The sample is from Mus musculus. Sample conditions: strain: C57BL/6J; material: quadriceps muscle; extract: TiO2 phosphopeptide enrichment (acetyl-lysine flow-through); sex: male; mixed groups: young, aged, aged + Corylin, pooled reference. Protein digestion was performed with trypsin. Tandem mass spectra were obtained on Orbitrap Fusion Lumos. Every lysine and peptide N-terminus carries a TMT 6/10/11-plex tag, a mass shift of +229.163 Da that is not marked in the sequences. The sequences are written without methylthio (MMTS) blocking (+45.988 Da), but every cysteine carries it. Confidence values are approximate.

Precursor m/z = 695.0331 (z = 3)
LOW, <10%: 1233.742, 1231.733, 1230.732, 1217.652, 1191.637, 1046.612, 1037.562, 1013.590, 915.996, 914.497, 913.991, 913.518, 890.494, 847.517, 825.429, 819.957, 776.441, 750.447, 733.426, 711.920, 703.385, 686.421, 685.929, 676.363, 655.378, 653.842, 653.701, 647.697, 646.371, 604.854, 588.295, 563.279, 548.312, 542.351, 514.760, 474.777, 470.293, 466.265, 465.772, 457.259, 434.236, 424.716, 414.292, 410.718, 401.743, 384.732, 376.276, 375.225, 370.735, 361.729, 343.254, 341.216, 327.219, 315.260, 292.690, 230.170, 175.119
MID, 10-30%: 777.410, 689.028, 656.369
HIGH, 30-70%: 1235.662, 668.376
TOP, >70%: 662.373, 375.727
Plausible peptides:
* TRPPS(+79.97)PTFITIESTAR 99%
Formula: C86[13C]4H149N23[15N]O30P
Monoisotopic mass: 2082.0714 Da
Precursor error: +2.9 ppm
Bonds covered: 10 of 15
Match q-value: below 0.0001
Protein match: Xin actin-binding repeat-containing protein 2 (Xirp2, Q4U4S6)
Location: 2856-2871
Taxon: Mus musculus
Neutral mass: 2082.077 Da
What each peak is:
ion	m/z
b5-H3PO4^2+	375.73
parent-H3PO4^3+	662.37
y11	1235.66
y7	777.41
parent-H2O^3+	689.03
b4^2+	341.22
y8	890.49
tag ion	230.17
y4	434.24
y9	1037.56
y1	175.12
y6	676.36
b2-NH3	470.29
b10-H3PO4^2+	655.38
b7-H2O^2+	514.76
y11-H2O	1217.65
b12-H3PO4^2+	776.44
y5	563.28
b5-H3PO4	750.45
b8-H2O^2+	588.30
b5^2+	424.72
b3^2+	292.69
b7-H3PO4^2+	474.78
b8-H3PO4^2+	548.31
b9^2+	653.84
b11-H3PO4^2+	711.92
b13-H3PO4^2+	819.96
b9-H3PO4^2+	604.85
b12^2+	825.43